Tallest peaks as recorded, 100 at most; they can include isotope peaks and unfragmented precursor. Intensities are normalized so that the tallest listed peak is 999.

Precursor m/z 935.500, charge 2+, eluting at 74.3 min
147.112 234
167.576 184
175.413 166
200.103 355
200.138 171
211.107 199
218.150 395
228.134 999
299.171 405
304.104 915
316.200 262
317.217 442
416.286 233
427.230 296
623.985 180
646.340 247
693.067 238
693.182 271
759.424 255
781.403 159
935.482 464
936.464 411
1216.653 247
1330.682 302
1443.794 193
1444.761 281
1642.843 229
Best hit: VQAQLNSEQLLDDVVAK
Reliability: confident, 99%
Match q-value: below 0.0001; Stretches of unproven order: V1-Q2, N6-L10
Peak annotations:
- y1+, 147.112
- y2+, 218.150
- y3+, 317.217
- y4+, 416.286
- y6+, 646.340
- y7+, 759.424
- y12+, 1330.682
- b2+, 228.134
- b3+, 299.171
- b4+, 427.230
- b2-NH3+, 211.107
- a2+, 200.138
- internal-QA, 200.103

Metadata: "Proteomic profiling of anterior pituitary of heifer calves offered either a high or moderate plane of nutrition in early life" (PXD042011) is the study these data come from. Source species: Bos taurus. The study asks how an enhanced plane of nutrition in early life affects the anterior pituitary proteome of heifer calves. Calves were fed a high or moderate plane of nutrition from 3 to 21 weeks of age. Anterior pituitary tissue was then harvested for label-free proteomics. Frozen pituitary tissue was bead-homogenised and the protein extracted, then digested with the PreOmics iST kit. Label-free LC-MS/MS used an M-Class UPLC coupled to a Q Exactive HF-X in random order. Proteins were quantified with MaxQuant. Recorded for this sample: material: anterior pituitary; time: 21 weeks of age. Peptides were generated by digestion with trypsin. How were the ions fragmented? By HCD.